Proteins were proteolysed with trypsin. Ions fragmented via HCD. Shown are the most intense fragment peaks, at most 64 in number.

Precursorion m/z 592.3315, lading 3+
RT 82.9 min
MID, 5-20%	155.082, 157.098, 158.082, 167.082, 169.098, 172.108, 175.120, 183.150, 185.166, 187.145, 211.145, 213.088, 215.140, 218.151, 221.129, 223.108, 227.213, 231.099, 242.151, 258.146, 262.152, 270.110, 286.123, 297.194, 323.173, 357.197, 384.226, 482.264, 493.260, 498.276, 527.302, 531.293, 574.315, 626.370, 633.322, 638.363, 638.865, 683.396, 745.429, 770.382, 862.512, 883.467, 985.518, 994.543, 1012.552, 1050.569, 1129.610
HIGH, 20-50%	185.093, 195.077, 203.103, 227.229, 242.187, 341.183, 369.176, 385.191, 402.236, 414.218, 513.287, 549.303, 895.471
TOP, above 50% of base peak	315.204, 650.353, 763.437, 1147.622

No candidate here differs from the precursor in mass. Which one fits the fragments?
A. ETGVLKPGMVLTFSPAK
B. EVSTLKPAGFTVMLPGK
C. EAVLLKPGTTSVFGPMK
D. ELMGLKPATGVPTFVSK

Answer A: ETGVLKPGMVLTFSPAK. Matched ions (b and y): 13 for A, 1 for B, 1 for C and 1 for D.

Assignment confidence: very strong
Peaks accounted for:
PG internal: 155.082
GV internal: 157.098
SP-H2O internal: 167.082
PA internal: 169.098
SP internal: 185.093
LT-CO internal: 187.145
a2: 203.103
b2-H2O: 213.088
LT internal: 215.140
y2: 218.151
b2: 231.099
LK internal: 242.187
TGV internal: 258.146
b3-H2O: 270.110
PGM internal: 286.123
y3-H2O: 297.194
y3: 315.204
b4-H2O: 369.176
y4-H2O: 384.226
PGMV internal: 385.191
y4: 402.236
KPGM internal: 414.218
b5-H2O: 482.264
PGMVL internal: 498.276
y5-H2O: 531.293
y5: 549.303
y11++: 574.315
y6-NH3: 633.322
y12++: 638.363
y12++ iso1: 638.865
y6: 650.353
y7-H2O: 745.429
y7: 763.437
y8: 862.512
b9-H2O: 895.471
b10-H2O: 994.543
b10: 1012.552
y10: 1050.569
y11-H2O: 1129.610
y11: 1147.622